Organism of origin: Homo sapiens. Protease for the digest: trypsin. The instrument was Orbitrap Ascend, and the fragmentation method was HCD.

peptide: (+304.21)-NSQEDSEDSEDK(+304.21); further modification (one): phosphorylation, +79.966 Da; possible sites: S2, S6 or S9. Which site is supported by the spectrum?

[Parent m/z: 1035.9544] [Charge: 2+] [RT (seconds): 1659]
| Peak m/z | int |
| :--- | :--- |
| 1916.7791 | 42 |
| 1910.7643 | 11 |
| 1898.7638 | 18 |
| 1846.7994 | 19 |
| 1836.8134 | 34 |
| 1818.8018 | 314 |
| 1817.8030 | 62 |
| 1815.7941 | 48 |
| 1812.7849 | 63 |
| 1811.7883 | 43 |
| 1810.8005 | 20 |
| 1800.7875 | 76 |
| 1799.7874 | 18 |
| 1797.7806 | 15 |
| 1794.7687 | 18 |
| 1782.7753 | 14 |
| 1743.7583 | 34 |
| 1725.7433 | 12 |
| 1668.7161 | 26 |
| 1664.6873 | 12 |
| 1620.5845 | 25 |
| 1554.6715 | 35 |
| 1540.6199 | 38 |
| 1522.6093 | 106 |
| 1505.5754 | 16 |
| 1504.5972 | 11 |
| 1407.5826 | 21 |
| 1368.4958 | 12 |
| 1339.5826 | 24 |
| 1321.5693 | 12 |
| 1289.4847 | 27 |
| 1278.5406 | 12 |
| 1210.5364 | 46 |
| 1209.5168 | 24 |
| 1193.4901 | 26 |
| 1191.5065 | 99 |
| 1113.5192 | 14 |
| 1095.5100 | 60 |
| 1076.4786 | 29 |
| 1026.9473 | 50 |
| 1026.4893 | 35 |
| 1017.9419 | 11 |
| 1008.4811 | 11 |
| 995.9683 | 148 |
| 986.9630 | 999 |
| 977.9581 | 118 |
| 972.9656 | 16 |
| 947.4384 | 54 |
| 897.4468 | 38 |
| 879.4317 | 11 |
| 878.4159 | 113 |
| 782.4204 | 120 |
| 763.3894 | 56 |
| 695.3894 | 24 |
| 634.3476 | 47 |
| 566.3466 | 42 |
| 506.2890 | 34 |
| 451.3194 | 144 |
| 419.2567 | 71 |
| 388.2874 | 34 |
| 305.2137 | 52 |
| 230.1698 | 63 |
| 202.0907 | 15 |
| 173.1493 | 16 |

The answer is S6, corresponding to (+304.21)-NSQEDS(+79.97)EDSEDK(+304.21). The modification must be on S6, not on S9, to fit y4 at 782.4204, y5 at 897.4468 and y6 at 1026.4893. What is seen for b3 at 634.3476, b4 at 763.3894 and b5 at 878.4159 fits S6 and does not fit S2.

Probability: 99%
Fragment annotation: 986.9630 -> p-H3PO4²⁺ | 451.3194 -> y1 | 782.4204 -> y4 | 878.4159 -> b5 | 1522.6093 -> b11-H3PO4 | 1191.5065 -> b8-H3PO4 | 419.2567 -> b1 | 1095.5100 -> y7-H3PO4 | 763.3894 -> b4 | 947.4384 -> b6-H3PO4 | 305.2137 -> tag ion | 1026.9473 -> p-H2O²⁺ | 634.3476 -> b3 | 1210.5364 -> y8-H3PO4 | 566.3466 -> y2 | 897.4468 -> y5 | 1026.4893 -> y6 | 1554.6715 -> y11-H3PO4 | 506.2890 -> b2 | 1076.4786 -> b7-H3PO4 | 1289.4847 -> b8 | 1193.4901 -> y7 | 1620.5845 -> b11 | 695.3894 -> y3 | 1339.5826 -> y9-H3PO4 | 1407.5826 -> b10-H3PO4 | 1278.5406 -> b9-H3PO4 | 1008.4811 -> y6-H2O | 879.4317 -> y5-H2O